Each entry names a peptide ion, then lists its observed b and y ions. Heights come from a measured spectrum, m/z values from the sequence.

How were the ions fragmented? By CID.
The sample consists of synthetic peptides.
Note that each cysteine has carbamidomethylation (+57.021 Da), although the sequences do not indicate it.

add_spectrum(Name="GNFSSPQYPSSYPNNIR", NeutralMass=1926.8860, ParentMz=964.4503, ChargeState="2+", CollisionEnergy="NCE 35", peaks=[
    (288.2030, 5, "y2"),
    (319.1401, 4, "b3"),
    (402.2459, 7, "y3"),
    (406.1721, 6, "b4"),
    (493.2041, 26, "b5"),
    (516.2889, 7, "y4"),
    (524.2645, 3, "y9^2"),
    (590.2569, 4, "b6"),
    (605.7962, 14, "y10^2"),
    (613.3416, 436, "y5"),
    (669.8255, 2, "y11^2"),
    (718.3155, 420, "b7"),
    (718.3519, 420, "y12^2"),
    (761.8679, 81, "y13^2"),
    (776.4050, 111, "y6"),
    (805.3839, 50, "y14^2"),
    (863.4370, 149, "y7"),
    (881.3788, 202, "b8"),
    (935.9396, 5, "y16^2"),
    (950.4690, 25, "y8"),
    (978.4316, 7, "b9"),
    (1047.5217, 999, "y9"),
    (1065.4636, 18, "b10"),
    (1152.4956, 37, "b11"),
    (1210.5851, 180, "y10"),
    (1315.5590, 179, "b12"),
    (1338.6437, 14, "y11"),
    (1412.6117, 3, "b13"),
    (1435.6964, 358, "y12"),
    (1522.7285, 42, "y13"),
    (1526.6547, 6, "b14"),
    (1609.7605, 12, "y14"),
    (1640.6976, 9, "b15"),
    (1753.7816, 25, "b16"),
    (1756.8290, 1, "y15")
])

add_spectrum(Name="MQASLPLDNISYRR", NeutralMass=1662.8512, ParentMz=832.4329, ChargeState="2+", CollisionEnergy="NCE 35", peaks=[
    (260.1064, 46, "b2"),
    (331.1435, 53, "b3"),
    (331.2201, 53, "y2"),
    (418.1755, 30, "b4"),
    (462.2383, 5, "y7^2"),
    (494.2834, 10, "y3"),
    (531.2595, 73, "b5"),
    (567.3067, 100, "y9^2"),
    (581.3154, 23, "y4"),
    (623.8488, 57, "y10^2"),
    (628.3123, 10, "b6"),
    (667.3647, 54, "y11^2"),
    (694.3995, 25, "y5"),
    (702.8834, 104, "y12^2"),
    (741.3964, 10, "b7"),
    (745.3770, 5, "b13^2"),
    (766.9126, 40, "y13^2"),
    (808.4424, 999, "y6"),
    (856.4233, 84, "b8"),
    (923.4694, 29, "y7"),
    (970.4662, 3, "b9"),
    (1036.5535, 8, "y8"),
    (1083.5503, 8, "b10"),
    (1133.6062, 93, "y9"),
    (1170.5823, 3, "b11"),
    (1246.6902, 21, "y10"),
    (1333.6456, 7, "b12"),
    (1333.7223, 7, "y11"),
    (1404.7594, 9, "y12"),
    (1489.7468, 75, "b13")
])

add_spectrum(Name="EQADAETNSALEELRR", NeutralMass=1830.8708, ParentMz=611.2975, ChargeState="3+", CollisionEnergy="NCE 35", peaks=[
    (175.1190, 1, "y1"),
    (258.1085, 23, "b2"),
    (287.1770, 2, "y4^2"),
    (329.1456, 6, "b3"),
    (331.2201, 4, "y2"),
    (351.6983, 6, "y5^2"),
    (408.2403, 7, "y6^2"),
    (443.7589, 11, "y7^2"),
    (444.1725, 11, "b4"),
    (444.3041, 11, "y3"),
    (487.2749, 28, "y8^2"),
    (515.2096, 2, "b5"),
    (544.2964, 95, "y9^2"),
    (573.3467, 3, "y4"),
    (594.8202, 842, "y10^2"),
    (659.3415, 999, "y11^2"),
    (694.8600, 839, "y12^2"),
    (745.2999, 2, "b7"),
    (752.3735, 846, "y13^2"),
    (787.8921, 919, "y14^2"),
    (815.4734, 2, "y6"),
    (946.3748, 1, "b9"),
    (1017.4120, 1, "b10"),
    (1317.6757, 1, "y11")
])

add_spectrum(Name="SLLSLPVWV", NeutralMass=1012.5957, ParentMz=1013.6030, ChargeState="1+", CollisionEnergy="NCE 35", peaks=[
    (304.1656, 59, "y2"),
    (314.2074, 12, "b3"),
    (401.2395, 13, "b4"),
    (500.2867, 999, "y4"),
    (514.3235, 80, "b5"),
    (611.3763, 40, "b6"),
    (613.3708, 63, "y5"),
    (700.4028, 172, "y6"),
    (710.4447, 117, "b7"),
    (813.4869, 54, "y7"),
    (896.5240, 763, "b8"),
    (926.5710, 17, "y8")
])